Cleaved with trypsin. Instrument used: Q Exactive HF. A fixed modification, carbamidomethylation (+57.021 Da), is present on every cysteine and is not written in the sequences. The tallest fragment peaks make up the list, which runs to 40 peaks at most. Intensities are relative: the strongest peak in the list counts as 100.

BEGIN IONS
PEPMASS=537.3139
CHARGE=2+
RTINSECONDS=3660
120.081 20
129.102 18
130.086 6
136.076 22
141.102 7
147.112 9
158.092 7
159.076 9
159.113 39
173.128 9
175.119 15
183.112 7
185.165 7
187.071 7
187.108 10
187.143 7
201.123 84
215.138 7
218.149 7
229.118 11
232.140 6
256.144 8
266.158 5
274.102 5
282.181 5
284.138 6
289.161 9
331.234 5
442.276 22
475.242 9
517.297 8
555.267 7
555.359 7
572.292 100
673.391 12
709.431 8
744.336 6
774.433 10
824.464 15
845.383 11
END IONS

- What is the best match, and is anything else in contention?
  VSLTGVGEIAK
ID confidence: 99%

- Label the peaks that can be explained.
  - y1-H2O, 129.102
- y1-NH3, 130.086
- y1, 147.112
- a2, 159.113
- b2, 187.108
- y2-NH3, 201.123
- y2, 218.149
- b3-H2O, 282.181
- y3, 331.234
- y5, 517.297
- y7, 673.391
- y8, 774.433
Further peaks fit a co-eluting peptide: DLTGDPWGGR (2+, m/z 537.25): y1 175.119, b2 229.118, y2 232.140, y3 289.161, y4 475.242, y5 572.292, y7 744.336, y8 845.383